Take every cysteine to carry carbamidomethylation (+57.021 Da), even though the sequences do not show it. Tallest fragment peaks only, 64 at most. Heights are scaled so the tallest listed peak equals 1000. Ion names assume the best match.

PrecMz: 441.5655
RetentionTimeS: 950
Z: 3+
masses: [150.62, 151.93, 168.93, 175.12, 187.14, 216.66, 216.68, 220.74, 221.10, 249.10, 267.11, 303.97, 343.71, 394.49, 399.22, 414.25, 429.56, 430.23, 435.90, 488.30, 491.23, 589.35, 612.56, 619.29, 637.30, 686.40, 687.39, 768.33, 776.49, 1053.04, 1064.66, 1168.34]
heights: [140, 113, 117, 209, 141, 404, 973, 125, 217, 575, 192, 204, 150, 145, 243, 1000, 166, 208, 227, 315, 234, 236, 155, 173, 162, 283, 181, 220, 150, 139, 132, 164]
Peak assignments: 175.12 [y1], 488.30 [y4], 589.35 [y5], 686.40 [y6], 343.71 [y6++], 267.11 [b2], 637.30 [b5], 414.25 [y3-NH3], 399.22 [y7-NH3++], 249.10 [b2-H2O], 491.23 [b4-H2O], 619.29 [b5-H2O], 435.90 [prec-NH3+++]
Best candidate: EHLEQPTGQKR, 99%
PTMs: none
Elemental formula: C55H91N19O19
Theoretical neutral mass: 1321.6739 Da
Mass error: +0.6 ppm
Intensity explained: 49%
Bonds covered: 5 of 10
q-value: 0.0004
From protein: Hypoxia up-regulated protein 1 (HYOU1, A0A3Q1MJM1)
Protein positions: 1032-1042
Organism: Bos taurus
Neutral mass: 1321.675 Da
Residues whose order the peaks leave open: E1-H2, L3-Q5, G8-K10

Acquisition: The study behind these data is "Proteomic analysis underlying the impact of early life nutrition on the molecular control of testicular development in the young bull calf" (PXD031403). Organism(s): Bos taurus. Recorded for this sample: material: testes parenchyma. The proteins were cleaved with trypsin. Measured on Q Exactive (HCD).